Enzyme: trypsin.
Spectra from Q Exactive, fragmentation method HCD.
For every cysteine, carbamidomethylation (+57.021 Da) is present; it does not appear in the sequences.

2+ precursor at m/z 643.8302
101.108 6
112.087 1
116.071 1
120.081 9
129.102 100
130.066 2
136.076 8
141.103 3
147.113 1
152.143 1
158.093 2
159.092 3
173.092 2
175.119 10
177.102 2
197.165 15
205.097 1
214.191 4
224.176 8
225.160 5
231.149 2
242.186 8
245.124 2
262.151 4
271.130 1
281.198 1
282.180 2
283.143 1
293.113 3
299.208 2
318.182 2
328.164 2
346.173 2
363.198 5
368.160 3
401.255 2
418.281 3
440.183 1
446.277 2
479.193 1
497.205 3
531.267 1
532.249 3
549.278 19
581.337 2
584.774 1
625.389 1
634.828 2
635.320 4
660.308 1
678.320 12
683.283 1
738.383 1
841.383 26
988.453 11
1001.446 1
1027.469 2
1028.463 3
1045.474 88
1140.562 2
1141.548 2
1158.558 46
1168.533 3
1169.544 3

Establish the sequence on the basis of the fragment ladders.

Neutral precursor mass: 1285.646 Da, from m/z 643.8302 at charge 2+.

Starting from water plus a proton (19.018), the y series reads from the C-terminus:
y1 175.119: +156.101 = R
y2 262.151: +87.032 = S
y3 363.198: +101.047 = T
y4 549.278: +186.080 = W
y5 678.320: +129.042 = E
y6 841.383: +163.063 = Y
y7 988.453: +147.070 = F
y8 1045.474: +57.021 = G
y9 1158.558: +113.084 = L/I
Last y ion to MH+: 128.10 = K

b ions: N-terminus first, starting mass one proton (1.007):
b2 242.186: +241.179 = a gap that fits K + L/I (order open)
b3 299.208: +57.022 = G
b4 446.277: +147.069 = F
b6 738.383: +292.106 = a gap that fits E + Y (order open)

Result: KLGFYEWTSR, 1285.646 Da (calculated). Caveat: nothing in these steps tells L from I.

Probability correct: 99%
Peak labels:
a1: 101.108
imm R-NH3: 112.087
imm F: 120.081
imm Y: 136.076
y1-NH3: 158.093
imm W: 159.092
y1: 175.119
GF-CO internal: 177.102
GF internal: 205.097
a2: 214.191
b2-H2O: 224.176
b2-NH3: 225.160
b2: 242.186
y2-NH3: 245.124
y2: 262.151
b3-H2O: 281.198
b3-NH3: 282.180
YE internal: 293.113
b3: 299.208
LGF internal: 318.182
y3-NH3: 346.173
y3: 363.198
GFY internal: 368.160
a4: 418.281
FYE internal: 440.183
b4: 446.277
YEW internal: 479.193
GFYE internal: 497.205
y4-H2O: 531.267
y4-NH3: 532.249
y4: 549.278
parent-H2O^2+: 634.828
parent-NH3^2+: 635.320
y5-H2O: 660.308
y5: 678.320
b6: 738.383
y6: 841.383
y7: 988.453
y8-H2O: 1027.469
y8: 1045.474
y9: 1158.558